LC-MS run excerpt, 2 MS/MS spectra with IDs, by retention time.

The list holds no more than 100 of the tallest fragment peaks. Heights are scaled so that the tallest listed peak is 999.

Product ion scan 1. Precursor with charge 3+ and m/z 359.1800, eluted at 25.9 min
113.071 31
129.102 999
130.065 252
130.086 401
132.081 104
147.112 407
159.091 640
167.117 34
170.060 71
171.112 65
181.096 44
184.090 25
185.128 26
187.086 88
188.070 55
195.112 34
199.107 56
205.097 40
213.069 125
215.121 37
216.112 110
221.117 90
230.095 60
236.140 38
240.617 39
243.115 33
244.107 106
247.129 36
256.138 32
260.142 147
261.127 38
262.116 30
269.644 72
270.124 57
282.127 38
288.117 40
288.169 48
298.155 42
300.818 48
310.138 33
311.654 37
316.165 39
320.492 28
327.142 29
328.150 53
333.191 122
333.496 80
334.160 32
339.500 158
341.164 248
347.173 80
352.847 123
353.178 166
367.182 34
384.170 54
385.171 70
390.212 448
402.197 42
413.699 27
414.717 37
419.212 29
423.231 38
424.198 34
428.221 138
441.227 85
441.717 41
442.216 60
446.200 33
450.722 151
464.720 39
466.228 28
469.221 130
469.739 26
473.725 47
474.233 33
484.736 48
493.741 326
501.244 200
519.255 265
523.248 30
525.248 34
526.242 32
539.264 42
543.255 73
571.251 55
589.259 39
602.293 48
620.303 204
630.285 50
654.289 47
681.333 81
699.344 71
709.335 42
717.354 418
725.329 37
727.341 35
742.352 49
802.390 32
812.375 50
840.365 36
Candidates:
- [Acetyl]-GMKPTEGWK, 0.99
Peak assignments: 129.102: y1-H2O+, 159.091: imm W, 390.212: y3+, 717.354: y6+, 147.112: y1+, 130.086: y1-NH3+, 519.255: y4+, 341.164: b3-H2O+, 620.303: y5+, 501.244: y4-H2O+, 353.178: precursor-H2O+++, 260.142: internal-MK, 213.069: b2-H2O+, 333.191: y2+, 216.112: internal-GW-CO, 244.107: internal-GW, 699.344: y6-H2O+, 385.171: internal-PTEG, 171.112: internal-PT-CO, 199.107: internal-PT, 571.251: internal-PTEGW, 328.150: internal-PTE, 602.293: y5-H2O+, 181.096: internal-PT-H2O, 539.264: b5-H2O+, 288.117: internal-TEG, 316.165: y2-NH3+, 423.231: y7++, 725.329: b7-H2O+, 414.717: y7-NH3++, 310.138: internal-PTE-H2O

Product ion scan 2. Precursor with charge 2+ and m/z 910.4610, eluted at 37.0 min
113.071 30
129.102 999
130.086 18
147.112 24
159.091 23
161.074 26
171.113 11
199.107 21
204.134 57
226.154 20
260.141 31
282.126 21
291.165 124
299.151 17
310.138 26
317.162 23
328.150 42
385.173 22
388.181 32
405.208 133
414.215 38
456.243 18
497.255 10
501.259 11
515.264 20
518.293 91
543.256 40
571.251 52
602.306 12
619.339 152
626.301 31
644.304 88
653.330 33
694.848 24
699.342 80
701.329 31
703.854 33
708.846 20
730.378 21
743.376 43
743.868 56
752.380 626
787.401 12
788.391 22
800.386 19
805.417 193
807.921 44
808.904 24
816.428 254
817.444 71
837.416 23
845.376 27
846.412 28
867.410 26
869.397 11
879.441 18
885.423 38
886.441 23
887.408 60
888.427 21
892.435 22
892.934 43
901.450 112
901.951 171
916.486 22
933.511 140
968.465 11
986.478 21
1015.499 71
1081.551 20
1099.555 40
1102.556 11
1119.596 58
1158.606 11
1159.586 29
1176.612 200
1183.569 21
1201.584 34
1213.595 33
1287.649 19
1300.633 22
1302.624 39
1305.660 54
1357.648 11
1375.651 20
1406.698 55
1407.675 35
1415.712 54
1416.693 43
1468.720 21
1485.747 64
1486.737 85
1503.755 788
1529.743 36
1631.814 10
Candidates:
- GMKPTEGWKWTLNSGK, 0.99
Peak assignments: 129.102: y1-H2O+, 1503.755: y13+, 752.380: y13++, 816.428: y14++, 1176.612: y10+, 805.417: y7+, 901.951: precursor-NH3++, 619.339: y6+, 933.511: y8+, 405.208: y4+, 291.165: y3+, 901.450: precursor-H2O++, 518.293: y5+, 644.304: b6+, 1486.737: y13-NH3+, 699.342: internal-PTEGWK, 1015.499: b9+, 1485.747: y13-H2O+, 887.408: b8+, 1119.596: y9+, 204.134: y2+, 743.868: y13-NH3++, 1406.698: y12+, 1415.712: b12+, 1305.660: y11+, 571.251: internal-PTEGW, 807.921: y14-NH3++, 743.376: y13-H2O++, 328.150: internal-PTE, 1302.624: b11+, 414.215: b4+, 1529.743: b13+, 1201.584: b10+, 653.330: y11++, 703.854: y12++, 388.181: y4-NH3+, 701.329: b7+, 260.141: internal-MK, 626.301: b6-H2O+, 1159.586: y10-NH3+, 310.138: internal-PTE-H2O, 161.074: a2+, 808.904: b14++, 147.112: y1+, 694.848: y12-H2O++, 317.162: b3+, 159.091: imm W, 837.416: b15++, 788.391: y7-NH3+, 385.173: internal-PTEG, 916.486: y8-NH3+, 199.107: internal-PT, 1183.569: b10-H2O+, 515.264: b5+, 226.154: internal-KP, 1287.649: y11-H2O+, 800.386: b14-NH3++, 456.243: internal-KPTE, 130.086: y1-NH3+, 299.151: b3-H2O+, 602.306: y6-NH3+, 787.401: y7-H2O+, 1158.606: y10-H2O+, 171.113: internal-PT-CO, 1102.556: y9-NH3+, 869.397: b8-H2O+, 501.259: y5-NH3+, 497.255: b5-H2O+

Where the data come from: Origin (species): Homo sapiens. Proteins were digested with trypsin. Tandem mass spectra were obtained by HCD.